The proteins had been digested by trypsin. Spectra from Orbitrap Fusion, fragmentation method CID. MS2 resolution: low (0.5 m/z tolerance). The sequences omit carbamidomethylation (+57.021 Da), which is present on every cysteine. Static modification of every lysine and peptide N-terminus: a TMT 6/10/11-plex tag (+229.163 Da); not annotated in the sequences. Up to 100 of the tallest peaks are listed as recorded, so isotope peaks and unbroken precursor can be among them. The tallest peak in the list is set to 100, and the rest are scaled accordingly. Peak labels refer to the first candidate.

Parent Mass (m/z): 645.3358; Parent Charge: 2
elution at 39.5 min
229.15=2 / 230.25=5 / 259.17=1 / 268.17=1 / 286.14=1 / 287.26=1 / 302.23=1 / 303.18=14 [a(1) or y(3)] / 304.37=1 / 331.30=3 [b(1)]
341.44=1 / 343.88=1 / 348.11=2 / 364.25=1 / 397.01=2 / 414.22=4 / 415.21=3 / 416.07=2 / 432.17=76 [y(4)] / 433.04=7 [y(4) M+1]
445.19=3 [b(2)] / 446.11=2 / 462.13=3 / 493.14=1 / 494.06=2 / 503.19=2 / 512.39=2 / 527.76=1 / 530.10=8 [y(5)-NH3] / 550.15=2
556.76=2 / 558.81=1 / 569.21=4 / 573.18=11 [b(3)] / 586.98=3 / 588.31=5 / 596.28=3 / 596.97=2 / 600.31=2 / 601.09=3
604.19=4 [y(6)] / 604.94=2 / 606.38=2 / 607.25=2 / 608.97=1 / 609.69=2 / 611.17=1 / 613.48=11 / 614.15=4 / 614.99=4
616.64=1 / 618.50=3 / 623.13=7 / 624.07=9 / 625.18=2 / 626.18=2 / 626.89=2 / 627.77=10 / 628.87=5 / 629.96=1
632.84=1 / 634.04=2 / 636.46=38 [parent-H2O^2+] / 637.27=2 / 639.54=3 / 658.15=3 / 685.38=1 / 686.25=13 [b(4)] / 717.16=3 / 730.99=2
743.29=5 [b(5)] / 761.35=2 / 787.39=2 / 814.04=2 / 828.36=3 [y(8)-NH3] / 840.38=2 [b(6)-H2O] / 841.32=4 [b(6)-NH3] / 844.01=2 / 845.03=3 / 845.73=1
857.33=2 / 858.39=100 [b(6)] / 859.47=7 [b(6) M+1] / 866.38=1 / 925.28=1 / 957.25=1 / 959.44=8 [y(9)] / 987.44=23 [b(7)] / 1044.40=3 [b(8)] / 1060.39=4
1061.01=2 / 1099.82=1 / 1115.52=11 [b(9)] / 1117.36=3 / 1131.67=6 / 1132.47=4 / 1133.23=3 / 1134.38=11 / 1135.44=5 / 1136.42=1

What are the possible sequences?
- TNQIGDEGAR - 99%

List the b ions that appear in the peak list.
b1, b2, b3, b4, b5, b6, b7, b8 and b9.